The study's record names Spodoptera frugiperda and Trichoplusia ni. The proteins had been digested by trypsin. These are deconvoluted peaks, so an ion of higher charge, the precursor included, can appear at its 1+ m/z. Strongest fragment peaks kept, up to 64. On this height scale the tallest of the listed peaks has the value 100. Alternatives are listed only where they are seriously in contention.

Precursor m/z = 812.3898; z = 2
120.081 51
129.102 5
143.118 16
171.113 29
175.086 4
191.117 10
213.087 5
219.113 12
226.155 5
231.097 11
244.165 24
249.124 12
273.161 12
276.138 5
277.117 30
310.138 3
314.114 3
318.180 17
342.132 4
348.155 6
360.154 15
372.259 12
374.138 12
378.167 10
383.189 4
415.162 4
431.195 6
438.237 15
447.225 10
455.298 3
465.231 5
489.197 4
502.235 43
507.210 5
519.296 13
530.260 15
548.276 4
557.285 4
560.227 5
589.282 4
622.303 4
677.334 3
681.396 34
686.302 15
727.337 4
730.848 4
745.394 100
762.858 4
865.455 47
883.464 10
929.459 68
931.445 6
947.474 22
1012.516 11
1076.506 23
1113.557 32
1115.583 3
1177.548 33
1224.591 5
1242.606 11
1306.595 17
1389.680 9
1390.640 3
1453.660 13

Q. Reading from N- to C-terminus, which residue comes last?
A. Lysine, symbol K.

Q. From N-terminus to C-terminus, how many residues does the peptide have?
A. Residue count: 13.

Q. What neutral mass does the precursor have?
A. 1622.765 Da; that is (m/z − 1.00728) times 2.

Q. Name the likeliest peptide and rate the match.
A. VAFETEW[+15.9949]PEM[+15.9949]KPK (90%)

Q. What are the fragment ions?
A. immonium F (120.08); y1-18 (129.10); a2 (143.12); b2 (171.11); int. AF-28 (191.12); int. ET-18 (213.09); int. AF (219.11); y2-18 (226.16); int. ET (231.10); y2 (244.17); int. FE-28 (249.12); int. M[+15.9949]K (276.14); int. FE (277.12); b3 (318.18); int. AFE (348.16); int. FET-18 (360.15); y3 (372.26); int. PEM[+15.9949] (374.14); int. FET (378.17); b4 (447.23); y4-64 (455.30); y7-18(2+) (465.23); int. PEM[+15.9949]K (502.24); int. FETE (507.21); y4 (519.30); b5-18 (530.26); b5 (548.28); y9-64(2+) (557.29); y9(2+) (589.28); y6-64 (681.40); y11(2+) (727.34); y6 (745.39); y12(2+) (762.86); y7-64 (883.46); y7-18 (929.46); y7 (947.47); y8-64 (1012.52); y8 (1076.51); y9-64 (1113.56); y9 (1177.55); y10-64 (1242.61); y10 (1306.60); y11 (1453.66)

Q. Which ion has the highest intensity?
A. At m/z 745.394: y6, corresponding to the last 6 residues (PEMKPK), charge 1+.

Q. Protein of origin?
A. glutathione transferase (LOC113497263, A0A7E5VWQ0, Trichoplusia ni), residues 34 to 46.